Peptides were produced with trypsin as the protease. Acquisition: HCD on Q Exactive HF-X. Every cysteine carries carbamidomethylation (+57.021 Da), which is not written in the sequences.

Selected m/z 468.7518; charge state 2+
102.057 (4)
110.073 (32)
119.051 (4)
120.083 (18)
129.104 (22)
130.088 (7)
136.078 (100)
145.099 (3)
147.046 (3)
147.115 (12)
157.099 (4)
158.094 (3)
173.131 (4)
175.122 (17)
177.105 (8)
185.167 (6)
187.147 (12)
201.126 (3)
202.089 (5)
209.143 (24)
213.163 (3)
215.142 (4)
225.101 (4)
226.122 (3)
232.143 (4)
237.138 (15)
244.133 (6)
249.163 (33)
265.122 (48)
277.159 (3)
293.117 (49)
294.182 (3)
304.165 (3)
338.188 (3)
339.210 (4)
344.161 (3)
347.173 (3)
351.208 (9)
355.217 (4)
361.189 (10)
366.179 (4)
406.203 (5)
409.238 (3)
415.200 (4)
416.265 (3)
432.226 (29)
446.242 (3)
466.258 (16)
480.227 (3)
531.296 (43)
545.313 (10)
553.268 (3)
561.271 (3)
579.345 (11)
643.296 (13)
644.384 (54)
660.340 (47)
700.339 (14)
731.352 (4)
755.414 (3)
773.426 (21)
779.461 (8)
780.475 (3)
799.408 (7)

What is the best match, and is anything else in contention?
{"YEIVAGER": 0.99}

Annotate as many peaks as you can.
immonium E at 102.057 | immonium Y at 136.078 | y1-NH3 at 158.094 | y1 at 175.122 | internal IV-CO at 185.167 | internal IV at 213.163 | a2 at 265.122 | b2 at 293.117 | y2 at 304.165 | y3-NH3 at 344.161 | y3 at 361.189 | b3 at 406.203 | y4-NH3 at 415.200 | y4 at 432.226 | y5 at 531.296 | y6 at 644.384 | y7-H2O at 755.414 | y7 at 773.426
Probably mixed in: GVSLIGPHR (2+), giving b2 at 157.099 | b3 at 244.133 | y3 at 409.238 | y4 at 466.258 | y5 at 579.345 | y7 at 779.461